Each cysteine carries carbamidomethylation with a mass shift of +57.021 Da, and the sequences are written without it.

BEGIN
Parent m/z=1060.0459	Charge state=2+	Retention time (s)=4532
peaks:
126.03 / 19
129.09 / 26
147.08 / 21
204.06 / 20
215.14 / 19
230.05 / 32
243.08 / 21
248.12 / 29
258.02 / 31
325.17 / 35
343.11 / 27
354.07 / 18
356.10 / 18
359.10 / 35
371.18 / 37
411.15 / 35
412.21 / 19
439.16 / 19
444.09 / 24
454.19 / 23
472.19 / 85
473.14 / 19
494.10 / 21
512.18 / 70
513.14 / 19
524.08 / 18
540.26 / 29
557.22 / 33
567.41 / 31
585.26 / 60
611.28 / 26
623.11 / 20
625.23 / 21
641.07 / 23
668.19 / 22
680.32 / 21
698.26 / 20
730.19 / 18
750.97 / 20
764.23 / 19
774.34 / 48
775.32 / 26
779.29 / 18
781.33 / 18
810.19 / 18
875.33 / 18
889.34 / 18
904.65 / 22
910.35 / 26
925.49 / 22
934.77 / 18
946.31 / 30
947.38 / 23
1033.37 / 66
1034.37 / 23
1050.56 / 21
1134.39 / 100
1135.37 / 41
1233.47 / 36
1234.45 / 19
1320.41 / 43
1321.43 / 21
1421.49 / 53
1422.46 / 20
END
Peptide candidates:
#1 LTQELLTSVTSGDYVTYTK (very strong, 99%)
Calculated monoisotopic mass: 2118.0732 Da; Precursor error: +1.9 ppm; Intensity explained: 66%; Cleavages seen: 17 of 18; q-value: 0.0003
Peak annotations: {"y1-H2O": 129.09, "y1": 147.08, "b2": 215.14, "y2-H2O": 230.05, "y2": 248.12, "b3-H2O": 325.17, "b3": 343.11, "y3": 411.15, "a4": 444.09, "b4-H2O": 454.19, "b4": 472.19, "b4 M+1": 473.14, "y4-H2O": 494.10, "y4": 512.18, "y4 M+1": 513.14, "a5": 557.22, "b5": 585.26, "y5": 611.28, "b6-H2O": 680.32, "b6": 698.26, "y6": 774.34, "y6 M+1": 775.32, "b7-H2O": 781.33, "y7": 889.34, "y8": 946.31, "y8 M+1": 947.38, "y9": 1033.37, "y9 M+1": 1034.37, "y10": 1134.39, "y10 M+1": 1135.37, "y11": 1233.47, "y11 M+1": 1234.45, "y12": 1320.41, "y12 M+1": 1321.43, "y13": 1421.49, "y13 M+1": 1422.46}

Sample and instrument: Organism of origin: Exaiptasia diaphana. Experimental condition: material: host tissue fraction (symbionts removed). Enzyme used for proteolysis: trypsin. Spectra from Orbitrap Fusion Lumos, fragmentation method HCD. Fragment tolerance: 0.5 m/z.